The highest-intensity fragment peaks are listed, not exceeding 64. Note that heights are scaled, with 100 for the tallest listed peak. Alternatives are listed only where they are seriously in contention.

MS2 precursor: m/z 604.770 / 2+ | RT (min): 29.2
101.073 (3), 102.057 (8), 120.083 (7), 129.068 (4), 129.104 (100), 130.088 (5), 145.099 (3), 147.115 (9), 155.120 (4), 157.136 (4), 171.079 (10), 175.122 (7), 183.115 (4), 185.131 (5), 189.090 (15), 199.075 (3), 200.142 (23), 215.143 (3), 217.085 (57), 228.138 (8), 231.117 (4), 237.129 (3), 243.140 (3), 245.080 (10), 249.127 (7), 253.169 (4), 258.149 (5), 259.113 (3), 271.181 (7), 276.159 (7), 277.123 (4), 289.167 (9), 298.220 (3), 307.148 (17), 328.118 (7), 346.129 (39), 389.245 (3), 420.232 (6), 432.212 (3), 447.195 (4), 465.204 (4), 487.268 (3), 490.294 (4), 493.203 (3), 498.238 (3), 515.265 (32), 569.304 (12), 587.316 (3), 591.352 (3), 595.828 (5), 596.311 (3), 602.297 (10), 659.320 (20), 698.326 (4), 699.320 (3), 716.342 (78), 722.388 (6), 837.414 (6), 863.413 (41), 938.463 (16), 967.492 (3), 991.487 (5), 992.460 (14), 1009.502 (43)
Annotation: imm. E (102.057); imm. F (120.083); y1 (175.122); a2 (189.090); b2-H2O (199.075); b2 (217.085); int. DE (245.080); int. EF-CO (249.127); int. EF-H2O (259.113); int. EF (277.123); y2 (289.167); b3-H2O (328.118); b3 (346.129); y8^2 (432.212); a4 (465.204); b4 (493.203); y4-NH3 (498.238); y4 (515.265); y5 (602.297); y6 (659.320); y7-H2O (698.326); y7-NH3 (699.320); y7 (716.342); y8 (863.413); y9 (992.460)
Sequences that fit:
1. TDEFGGSPENR - 0.99
Backbone bonds with an ion: 8 of 10 | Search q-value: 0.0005 | Order not fixed by the main ion series: T1-D2, P8-E9

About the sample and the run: Experimental condition: material: bacterial cells; medium: meat simulation medium; time: exponential growth phase. The proteins had been digested by trypsin. Which instrument and fragmentation? Q Exactive HF-X and HCD.